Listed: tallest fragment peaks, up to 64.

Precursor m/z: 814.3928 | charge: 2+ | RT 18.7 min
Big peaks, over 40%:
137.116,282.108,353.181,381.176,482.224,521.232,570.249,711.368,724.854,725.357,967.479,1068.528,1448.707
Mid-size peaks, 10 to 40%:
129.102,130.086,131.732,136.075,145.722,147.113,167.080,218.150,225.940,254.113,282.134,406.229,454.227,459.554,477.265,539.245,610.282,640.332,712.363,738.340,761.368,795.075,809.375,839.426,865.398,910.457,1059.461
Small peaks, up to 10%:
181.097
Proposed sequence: [Acetyl]-M[Oxidation]VGDVTGAQAYASTAK
ID confidence: 90%
Modifications: acetylation on the N-terminus and oxidation on M1
Chemical formula: C68H110N18O26S
Error: +9.3 ppm
Bonds covered: 10 of 15
Neutral mass: 1626.771 Da
Residues whose order the peaks leave open: M1-V5, S13-T14
Peak annotations: [(129.10, "y1-H2O"), (130.09, "y1-NH3"), (136.08, "imm Y"), (147.11, "y1"), (218.15, "y2"), (406.23, "y4"), (477.27, "y5"), (640.33, "y6"), (711.37, "y7"), (839.43, "y8"), (910.46, "y9"), (967.48, "y10"), (1068.53, "y11")]

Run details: The material is from Homo sapiens. Experimental condition: material: primary proximal tubular epithelial cells; method: SILAC spike-in (heavy reference), Q Exactive. Dissociation method: HCD.